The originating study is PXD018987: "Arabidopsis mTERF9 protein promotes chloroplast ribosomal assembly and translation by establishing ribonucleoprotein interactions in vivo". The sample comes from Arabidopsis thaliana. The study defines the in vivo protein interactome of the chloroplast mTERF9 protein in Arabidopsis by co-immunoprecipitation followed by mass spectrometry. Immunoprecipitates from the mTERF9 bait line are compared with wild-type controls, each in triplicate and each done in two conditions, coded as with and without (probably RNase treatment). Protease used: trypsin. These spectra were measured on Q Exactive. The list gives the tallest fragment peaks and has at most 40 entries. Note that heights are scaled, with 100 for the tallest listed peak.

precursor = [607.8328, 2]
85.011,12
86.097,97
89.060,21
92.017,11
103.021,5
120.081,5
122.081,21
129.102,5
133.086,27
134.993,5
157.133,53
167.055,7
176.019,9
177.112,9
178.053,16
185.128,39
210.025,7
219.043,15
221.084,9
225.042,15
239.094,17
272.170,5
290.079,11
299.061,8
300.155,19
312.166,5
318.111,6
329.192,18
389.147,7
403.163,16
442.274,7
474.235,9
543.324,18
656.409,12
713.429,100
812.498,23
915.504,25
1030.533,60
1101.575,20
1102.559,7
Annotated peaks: 272.170 (y2), 329.192 (y3), 442.274 (y4), 543.324 (y5), 656.409 (y6), 713.429 (y7), 812.498 (y8), 915.504 (y9), 1030.533 (y10), 1101.575 (y11), 185.128 (b2), 300.155 (b3), 403.163 (b4), 312.166 (y3-17), 157.133 (a2), 219.043 (int DC), 290.079 (int ADC), 318.111 (int DCV), 389.147 (int ADCV), 86.097 (immonium L/I)
Call: LADCVGLTLGPR, confident
Modified residues: none; Precursor mass error: +1.8 ppm; Observed mass: 1213.651 Da